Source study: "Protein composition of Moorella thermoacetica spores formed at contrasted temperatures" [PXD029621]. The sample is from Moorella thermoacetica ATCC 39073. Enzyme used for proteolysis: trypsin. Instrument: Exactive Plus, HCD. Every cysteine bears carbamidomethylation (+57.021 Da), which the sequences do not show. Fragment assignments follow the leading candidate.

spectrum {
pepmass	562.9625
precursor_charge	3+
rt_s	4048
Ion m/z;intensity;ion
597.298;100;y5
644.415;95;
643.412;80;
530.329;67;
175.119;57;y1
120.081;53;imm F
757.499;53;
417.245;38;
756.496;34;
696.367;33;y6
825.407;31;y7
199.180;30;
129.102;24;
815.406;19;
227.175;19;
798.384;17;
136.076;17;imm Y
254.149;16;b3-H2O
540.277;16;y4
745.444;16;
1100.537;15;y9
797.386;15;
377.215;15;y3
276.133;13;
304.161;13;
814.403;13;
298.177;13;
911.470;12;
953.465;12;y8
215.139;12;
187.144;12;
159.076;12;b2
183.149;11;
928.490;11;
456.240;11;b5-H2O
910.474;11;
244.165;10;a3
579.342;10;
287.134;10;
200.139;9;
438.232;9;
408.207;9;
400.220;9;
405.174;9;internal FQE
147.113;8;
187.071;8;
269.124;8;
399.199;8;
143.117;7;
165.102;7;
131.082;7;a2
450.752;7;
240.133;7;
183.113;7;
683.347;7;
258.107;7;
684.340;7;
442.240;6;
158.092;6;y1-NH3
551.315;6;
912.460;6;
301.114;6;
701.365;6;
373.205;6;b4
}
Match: GTITTIFQEVGYTTR
Match confidence: firm
Other candidates: none
Formula: C75H119N19O25; Matched intensity: 35%; Bond coverage: 10 of 14; Order taken from the database: G1-T2, I3-T4, T5-I6
Another precursor seems to contribute: QKGVTGENLLILLER, 3+, precursor 561.67. Ions: y2 304.161, y3 417.245, y4 530.329, y5 643.412, y6 756.496, b8 814.403